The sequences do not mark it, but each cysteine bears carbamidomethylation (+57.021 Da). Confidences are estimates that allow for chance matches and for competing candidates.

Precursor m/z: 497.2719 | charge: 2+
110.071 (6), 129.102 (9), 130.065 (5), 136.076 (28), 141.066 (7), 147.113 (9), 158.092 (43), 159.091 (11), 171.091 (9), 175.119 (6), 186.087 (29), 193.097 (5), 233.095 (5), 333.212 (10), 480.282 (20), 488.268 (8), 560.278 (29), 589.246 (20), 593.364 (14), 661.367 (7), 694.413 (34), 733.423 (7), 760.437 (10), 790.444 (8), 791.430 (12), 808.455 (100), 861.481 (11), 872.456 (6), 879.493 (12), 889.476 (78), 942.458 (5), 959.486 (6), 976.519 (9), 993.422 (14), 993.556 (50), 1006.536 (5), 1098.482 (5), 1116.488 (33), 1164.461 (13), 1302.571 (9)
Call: NANTLFSVK
Reliability: 99%
Elemental formula: C44H72N12O14
Calculated mass: 992.5291 Da
Error: +0.2 ppm
Explained intensity: 45%
Bonds covered: 7 of 8
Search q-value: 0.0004
Neutral mass: 992.529 Da
Order taken from the database: S7-V8
Ion assignments:
  147.11 y1 +K
  333.21 y3 +SV
  480.28 y4 +F
  593.36 y5 +L
  694.41 y6 +T
  808.46 y7 +N
  879.49 y8 +A
  186.09 b2 +NA
  129.10 y1-18
  790.44 y7-18
  791.43 y7-17
  861.48 y8-18
  158.09 a2
  488.27 parent-18(2+)

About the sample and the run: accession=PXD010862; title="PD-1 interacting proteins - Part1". The sample material stems from Mus musculus. Sample details: material: CD4+ effector T cells; extract: Strep-Tactin affinity purification of PD-1 complexes. Proteins were digested with trypsin. Instrument of acquisition: Orbitrap Fusion Lumos. Processing: isotope clusters collapsed and converted to charge 1; other peaks left as measured.